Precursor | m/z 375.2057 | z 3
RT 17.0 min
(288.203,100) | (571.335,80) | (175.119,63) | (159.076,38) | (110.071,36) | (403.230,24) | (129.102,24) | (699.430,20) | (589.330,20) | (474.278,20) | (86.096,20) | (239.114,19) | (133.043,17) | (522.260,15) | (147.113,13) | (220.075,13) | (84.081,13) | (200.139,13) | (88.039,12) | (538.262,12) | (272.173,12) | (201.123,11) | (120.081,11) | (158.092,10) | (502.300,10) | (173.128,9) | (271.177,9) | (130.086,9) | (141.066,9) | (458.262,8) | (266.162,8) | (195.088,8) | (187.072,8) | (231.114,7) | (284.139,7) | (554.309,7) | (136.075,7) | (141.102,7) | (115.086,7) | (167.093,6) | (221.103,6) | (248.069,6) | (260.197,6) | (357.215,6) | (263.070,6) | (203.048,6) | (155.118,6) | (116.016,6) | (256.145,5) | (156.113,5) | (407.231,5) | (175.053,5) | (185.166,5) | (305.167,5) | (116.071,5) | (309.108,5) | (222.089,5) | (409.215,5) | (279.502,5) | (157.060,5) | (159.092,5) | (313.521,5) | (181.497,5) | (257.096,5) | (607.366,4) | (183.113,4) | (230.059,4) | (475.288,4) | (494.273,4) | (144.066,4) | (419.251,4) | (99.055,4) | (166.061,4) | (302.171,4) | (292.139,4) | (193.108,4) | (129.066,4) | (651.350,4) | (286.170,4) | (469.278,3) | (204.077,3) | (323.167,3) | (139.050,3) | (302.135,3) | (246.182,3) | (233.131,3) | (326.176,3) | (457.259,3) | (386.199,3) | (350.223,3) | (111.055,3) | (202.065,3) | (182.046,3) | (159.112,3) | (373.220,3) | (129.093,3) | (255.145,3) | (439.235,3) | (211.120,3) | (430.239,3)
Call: DATHKPWLR - very high
Mods: none; Formula: C51H78N16O13; Theoretical neutral mass: 1122.5934 Da; Explained intensity: 51%; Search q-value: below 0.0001; Source protein: Sin3-associated polypeptide SAP18 (SAP18, S8F3I3); Organism: Toxoplasma gondii; Precursor neutral mass: 1122.595 Da
Fragment ions:
- 84.081: K-NH3 immonium
- 86.096: L/I immonium
- 88.039: a1
- 110.071: H immonium
- 158.092: y1-NH3
- 159.076: a2
- 159.092: W immonium
- 175.119: y1
- 187.072: b2
- 211.120: internal-TH-CO
- 221.103: internal-TH-H2O
- 239.114: internal-TH
- 256.145: internal-PW-CO
- 266.162: internal-HK
- 271.177: y2-NH3
- 279.502: y6³⁺
- 284.139: internal-PW
- 286.170: y4²⁺
- 288.203: y2
- 350.223: y5²⁺
- 457.259: y3-NH3
- 469.278: y7²⁺
- 474.278: y3
- 554.309: y4-NH3
- 571.335: y4
- 699.430: y5

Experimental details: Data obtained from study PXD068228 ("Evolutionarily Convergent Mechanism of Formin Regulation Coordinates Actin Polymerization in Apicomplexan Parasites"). Material from Toxoplasma gondii ME49 was analysed. Bead-bound proteins boiled in reducing buffer, partly separated on 12% Bis-Tris gel, Coomassie-stained, excised, reduced, alkylated, trypsin-digested in gel; 2 h C18 nanoLC on Orbitrap Eclipse, data-dependent HCD MS2. Recorded for this sample: strain: ME49; extract: in-gel tryptic digest. The digestion used trypsin. The mass spectrometer used for acquisition was Orbitrap Eclipse.